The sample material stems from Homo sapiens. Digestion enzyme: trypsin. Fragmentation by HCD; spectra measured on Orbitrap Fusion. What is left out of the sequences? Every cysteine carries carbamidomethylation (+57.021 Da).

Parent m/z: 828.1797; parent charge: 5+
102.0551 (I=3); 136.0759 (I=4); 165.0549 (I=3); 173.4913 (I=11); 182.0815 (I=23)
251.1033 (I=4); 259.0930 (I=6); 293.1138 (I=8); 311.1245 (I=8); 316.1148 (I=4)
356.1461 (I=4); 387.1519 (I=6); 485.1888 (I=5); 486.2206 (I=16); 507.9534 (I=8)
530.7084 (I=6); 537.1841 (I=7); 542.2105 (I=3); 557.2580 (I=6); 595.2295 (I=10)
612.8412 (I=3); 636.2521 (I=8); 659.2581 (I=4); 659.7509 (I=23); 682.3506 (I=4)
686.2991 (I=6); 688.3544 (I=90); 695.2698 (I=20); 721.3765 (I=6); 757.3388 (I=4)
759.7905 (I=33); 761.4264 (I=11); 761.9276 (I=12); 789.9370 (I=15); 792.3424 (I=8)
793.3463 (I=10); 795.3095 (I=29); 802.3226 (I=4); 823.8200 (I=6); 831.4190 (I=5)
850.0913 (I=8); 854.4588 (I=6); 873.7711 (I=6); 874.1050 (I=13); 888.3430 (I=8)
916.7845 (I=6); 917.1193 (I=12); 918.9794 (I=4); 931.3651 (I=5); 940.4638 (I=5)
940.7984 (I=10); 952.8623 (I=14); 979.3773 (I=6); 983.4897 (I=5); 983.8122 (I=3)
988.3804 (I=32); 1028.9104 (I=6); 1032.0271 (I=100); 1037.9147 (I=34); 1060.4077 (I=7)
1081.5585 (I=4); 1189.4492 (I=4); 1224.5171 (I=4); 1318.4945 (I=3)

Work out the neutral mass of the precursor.
4135.862 Da, where the mass equals 5 times (m/z − 1.00728).

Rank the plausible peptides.
REEEEEEEEEAEAGEEAVPEEEGPTVVLNPHPSLGYK (0.99)

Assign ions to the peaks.
612.8412 y11^2
761.4264 y14^2
507.9534 y14^3
789.9370 y15^2
854.4588 y16^2
918.9794 y17^2
1032.0271 y19^2
688.3544 y19^3
1081.5585 y20^2
721.3765 y20^3
850.0913 y24^3
873.7711 y25^3
916.7845 y26^3
940.4638 y27^3
802.3226 b6
931.3651 b7
1060.4077 b8
530.7084 b8^2
1189.4492 b9
595.2295 b9^2
1318.4945 b10
659.7509 b10^2
695.2698 b11^2
759.7905 b12^2
795.3095 b13^2
823.8200 b14^2
888.3430 b15^2
952.8623 b16^2
988.3804 b17^2
1037.9147 b18^2
979.3773 b17-18^2
1028.9104 b18-18^2
259.0930 internal-EE
316.1148 internal-GEE
356.1461 internal-PEE
387.1519 internal-EAGE
485.1888 internal-PEEE
542.2105 internal-PEEEG
102.0551 immonium E
136.0759 immonium Y
761.9276 y14^2 iso1
874.1050 y25^3 iso1
917.1193 y26^3 iso1
940.7984 y27^3 iso1

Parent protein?
Chromogranin-A (CHGA, P10645), residues 227 to 263.

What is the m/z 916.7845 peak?
For m/z 916.7845, the assignment is y26^3: the last 26 residues (EAGEEAVPEEEGPTVVLNPHPSLGYK), charge 3+.

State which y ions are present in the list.
y11, y14, y15, y16, y17, y19, y20, y24, y25, y26 and y27.

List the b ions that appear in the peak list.
b6, b7, b8, b9, b10, b11, b12, b13, b14, b15, b16, b17 and b18.